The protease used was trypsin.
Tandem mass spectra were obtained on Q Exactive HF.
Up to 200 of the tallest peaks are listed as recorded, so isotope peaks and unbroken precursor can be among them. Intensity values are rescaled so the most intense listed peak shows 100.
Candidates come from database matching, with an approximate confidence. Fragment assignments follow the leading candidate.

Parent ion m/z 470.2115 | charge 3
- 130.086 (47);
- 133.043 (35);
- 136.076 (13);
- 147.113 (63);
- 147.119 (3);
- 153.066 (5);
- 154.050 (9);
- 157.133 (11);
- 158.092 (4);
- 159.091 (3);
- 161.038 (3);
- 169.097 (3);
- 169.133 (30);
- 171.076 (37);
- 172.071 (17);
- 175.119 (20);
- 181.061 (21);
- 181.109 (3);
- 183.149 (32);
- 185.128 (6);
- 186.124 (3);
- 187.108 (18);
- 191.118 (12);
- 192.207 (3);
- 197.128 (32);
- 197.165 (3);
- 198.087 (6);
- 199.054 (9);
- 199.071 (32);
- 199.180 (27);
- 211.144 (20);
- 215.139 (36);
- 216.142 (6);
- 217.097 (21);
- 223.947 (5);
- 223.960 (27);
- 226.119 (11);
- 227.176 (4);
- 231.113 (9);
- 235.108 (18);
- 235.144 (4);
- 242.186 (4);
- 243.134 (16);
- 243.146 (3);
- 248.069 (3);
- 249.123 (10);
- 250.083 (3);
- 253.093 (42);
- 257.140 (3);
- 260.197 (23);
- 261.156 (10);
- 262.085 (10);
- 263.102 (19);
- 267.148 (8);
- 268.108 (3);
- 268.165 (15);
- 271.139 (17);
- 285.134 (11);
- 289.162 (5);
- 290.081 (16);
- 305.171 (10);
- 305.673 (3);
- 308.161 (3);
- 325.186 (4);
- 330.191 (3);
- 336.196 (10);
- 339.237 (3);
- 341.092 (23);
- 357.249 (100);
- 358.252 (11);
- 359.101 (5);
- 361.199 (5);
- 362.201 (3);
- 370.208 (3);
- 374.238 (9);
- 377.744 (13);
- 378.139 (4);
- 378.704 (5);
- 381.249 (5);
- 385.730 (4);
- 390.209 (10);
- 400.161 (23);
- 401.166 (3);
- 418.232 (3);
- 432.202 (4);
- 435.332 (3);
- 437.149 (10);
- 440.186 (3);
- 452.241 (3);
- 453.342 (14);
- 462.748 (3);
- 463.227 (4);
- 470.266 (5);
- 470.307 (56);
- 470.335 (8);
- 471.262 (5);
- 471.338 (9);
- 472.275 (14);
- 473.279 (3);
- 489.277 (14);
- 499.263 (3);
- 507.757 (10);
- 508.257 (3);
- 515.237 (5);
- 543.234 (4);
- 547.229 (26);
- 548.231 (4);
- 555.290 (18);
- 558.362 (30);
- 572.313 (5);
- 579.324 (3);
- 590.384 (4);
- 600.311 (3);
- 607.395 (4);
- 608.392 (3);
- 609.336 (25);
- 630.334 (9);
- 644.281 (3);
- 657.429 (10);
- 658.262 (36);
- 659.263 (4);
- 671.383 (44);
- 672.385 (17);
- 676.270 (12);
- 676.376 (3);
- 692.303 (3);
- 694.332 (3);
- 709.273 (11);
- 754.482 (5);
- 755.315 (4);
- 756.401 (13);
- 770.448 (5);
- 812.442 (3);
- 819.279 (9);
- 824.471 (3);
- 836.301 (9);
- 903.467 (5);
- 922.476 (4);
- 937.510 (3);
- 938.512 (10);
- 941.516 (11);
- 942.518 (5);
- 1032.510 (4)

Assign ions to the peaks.
147.113  y_1 +K
260.197  y_2 +L
357.249  y_3 +P
472.275  y_4 +D
609.336  y_5 +H
305.171  y_5++
756.401  y_6 +F
378.704  y_6++
903.467  y_7 +F
452.241  y_7++
1032.510  y_8 +E
130.086  y_1-NH3
242.186  y_2-H2O
339.237  y_3-H2O
507.757  y_8-H2O++
199.071  b_2-H2O
359.101  b_3-H2O
400.161  FHD internal
432.202  FFH internal
437.149  C[Carbamidomethyl]EF internal
463.227  HDPL internal
547.229  FFHD internal
133.043  C(cam) immonium
305.673  y_5++ iso1
358.252  y_3 iso1
401.166  FHD internal iso1
473.279  y_4 iso1
508.257  y_8-H2O++ iso1
548.231  FFHD internal iso1

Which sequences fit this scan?
ESC[Carbamidomethyl]EFFHDPLK (high)

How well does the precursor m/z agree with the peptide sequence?
The error is -0.2 ppm, given a calculated m/z of 470.2116.

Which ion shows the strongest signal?
The ion observed at m/z 357.249 is y_3. It represents the last 3 residues (PLK), charge 1+.

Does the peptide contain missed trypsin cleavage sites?
No, none.